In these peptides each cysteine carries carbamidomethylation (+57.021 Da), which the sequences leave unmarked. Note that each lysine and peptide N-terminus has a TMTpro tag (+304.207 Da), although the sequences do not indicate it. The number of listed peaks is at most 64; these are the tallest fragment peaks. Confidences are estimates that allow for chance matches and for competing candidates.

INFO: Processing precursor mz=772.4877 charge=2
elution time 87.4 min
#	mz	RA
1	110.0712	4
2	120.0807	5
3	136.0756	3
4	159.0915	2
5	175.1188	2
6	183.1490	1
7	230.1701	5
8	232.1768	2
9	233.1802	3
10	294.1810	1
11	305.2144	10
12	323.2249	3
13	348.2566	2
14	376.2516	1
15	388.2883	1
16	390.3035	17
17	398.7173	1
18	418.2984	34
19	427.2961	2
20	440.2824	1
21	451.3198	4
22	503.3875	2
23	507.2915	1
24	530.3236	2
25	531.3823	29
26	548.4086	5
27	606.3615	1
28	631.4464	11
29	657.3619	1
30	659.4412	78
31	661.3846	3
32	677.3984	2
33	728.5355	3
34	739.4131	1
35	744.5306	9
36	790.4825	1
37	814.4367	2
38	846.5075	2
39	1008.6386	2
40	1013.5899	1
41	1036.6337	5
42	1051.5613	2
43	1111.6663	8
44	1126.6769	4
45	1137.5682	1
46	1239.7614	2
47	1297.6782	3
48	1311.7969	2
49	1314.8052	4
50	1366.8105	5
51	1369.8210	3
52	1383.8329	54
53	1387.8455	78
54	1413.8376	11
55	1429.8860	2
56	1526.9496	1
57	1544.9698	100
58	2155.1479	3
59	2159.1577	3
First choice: IIQLIEGK, carrying a sodium ion in place of a proton (+21.982 Da) at an undetermined site
Conf.: 90%
Also possible: -
Precursor neutral mass: 1542.961 Da
Ion assignments: 305.2144 = cleaved tag | 390.3035 = a1 | 418.2984 = b1 | 451.3198 = y1 | 503.3875 = a2 | 531.3823 = b2 | 631.4464 = a3 | 659.4412 = b3 | 1008.6386 = a6 | 1013.5899 = y6 | 1036.6337 = b6 | 1126.6769 = y7

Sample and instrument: Sample organism: Rattus norvegicus. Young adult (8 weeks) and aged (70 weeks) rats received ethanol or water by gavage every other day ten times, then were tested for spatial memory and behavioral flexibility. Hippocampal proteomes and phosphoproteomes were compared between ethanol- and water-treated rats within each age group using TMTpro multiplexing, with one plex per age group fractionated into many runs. Experimental condition: material: hippocampus; time: aged (70 weeks old at start); tmt mix: ethanol gavage and water gavage rats; fraction: 18. The sample was digested using trypsin. Spectra from Q Exactive HF.